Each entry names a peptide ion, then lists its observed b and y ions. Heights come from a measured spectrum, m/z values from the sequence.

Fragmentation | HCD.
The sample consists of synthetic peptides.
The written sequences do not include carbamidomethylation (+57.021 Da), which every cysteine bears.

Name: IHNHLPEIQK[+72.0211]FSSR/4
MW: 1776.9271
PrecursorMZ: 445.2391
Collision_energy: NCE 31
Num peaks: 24
168.09 1 b4³⁺
175.12 48 y1
248.63 4 y4²⁺
251.15 7 b2
251.63 2 b4²⁺
262.15 20 y2
308.17 2 b5²⁺
349.18 100 y3
356.70 7 b6²⁺
365.19 9 b3
421.22 19 b7²⁺
426.23 1 y10³⁺
428.23 20 b10³⁺
477.76 16 b8²⁺
496.25 62 y4
502.25 14 b4
541.79 51 b9²⁺
615.34 27 b5
641.85 10 b10²⁺
696.37 13 y5
758.90 6 b12²⁺
841.43 14 b7
954.52 5 b8
1082.57 1 b9

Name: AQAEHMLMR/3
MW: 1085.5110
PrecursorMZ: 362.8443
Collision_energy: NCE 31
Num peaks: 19
175.12 31 y1
200.10 25 b2
210.13 1 y3²⁺
271.14 2 b3
275.65 2 y4²⁺
306.16 25 y2
334.64 1 b6²⁺
344.18 100 y5²⁺
391.19 4 b7²⁺
408.70 14 y6²⁺
419.24 48 y3
444.21 70 y7²⁺
508.24 4 y8²⁺
537.24 2 b5
550.28 71 y4
668.28 1 b6
687.34 28 y5
816.39 5 y6
887.42 1 y7

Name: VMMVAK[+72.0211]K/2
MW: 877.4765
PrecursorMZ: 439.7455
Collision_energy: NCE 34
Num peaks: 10
147.11 15 y1
231.12 66 b2
259.17 1 y4²⁺
324.69 1 y5²⁺
347.23 82 y2
362.16 12 b3
418.27 90 y3
517.33 61 y4
648.37 100 y5
779.42 31 y6

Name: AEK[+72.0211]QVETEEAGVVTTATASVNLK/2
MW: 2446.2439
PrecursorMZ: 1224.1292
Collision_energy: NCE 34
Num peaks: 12
374.24 29 y3
401.20 100 b3
473.31 33 y4
529.26 35 b4
560.34 39 y5
628.33 37 b5
631.38 37 y6
803.46 27 y8
1005.56 20 y10
1104.63 43 y11
1260.72 29 y13
1331.75 28 y14

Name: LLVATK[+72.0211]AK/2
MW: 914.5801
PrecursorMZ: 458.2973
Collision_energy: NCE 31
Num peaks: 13
147.11 9 y1
218.15 7 y2
227.18 59 b2
260.16 1 y4²⁺
326.24 6 b3
345.21 4 y6²⁺
385.24 1 b7²⁺
401.76 1 y7²⁺
418.27 9 y3
519.31 22 y4
590.35 50 y5
689.42 100 y6
802.50 13 y7

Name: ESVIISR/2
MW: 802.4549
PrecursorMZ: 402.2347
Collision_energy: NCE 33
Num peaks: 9
175.12 40 y1
217.08 8 b2
244.66 2 y4²⁺
262.15 46 y2
316.15 2 b3
375.24 100 y3
488.32 90 y4
587.39 26 y5
674.42 11 y6

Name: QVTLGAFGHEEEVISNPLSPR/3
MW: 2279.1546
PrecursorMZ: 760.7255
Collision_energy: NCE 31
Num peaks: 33
175.12 30 y1
180.11 1 y3²⁺
228.13 58 b2
236.65 5 y4²⁺
272.17 16 y2
285.17 19 y5²⁺
359.20 51 y3
442.27 1 b4
472.29 100 y4
499.29 7 b5
683.38 6 y6
717.39 11 b7
753.88 2 y13²⁺
770.42 26 y7
774.41 1 b8
782.39 6 y14²⁺
856.42 3 b16²⁺
883.50 19 y8
891.44 4 y16²⁺
911.47 1 b9
919.96 27 y17²⁺
976.50 13 y18²⁺
1027.02 38 y19²⁺
1076.56 5 y20²⁺
1111.61 5 y10
1240.65 10 y11
1298.60 2 b12
1369.70 6 y12
1397.67 8 b13
1506.75 2 y13
1563.78 3 y14
1597.79 1 b15
1711.83 1 b16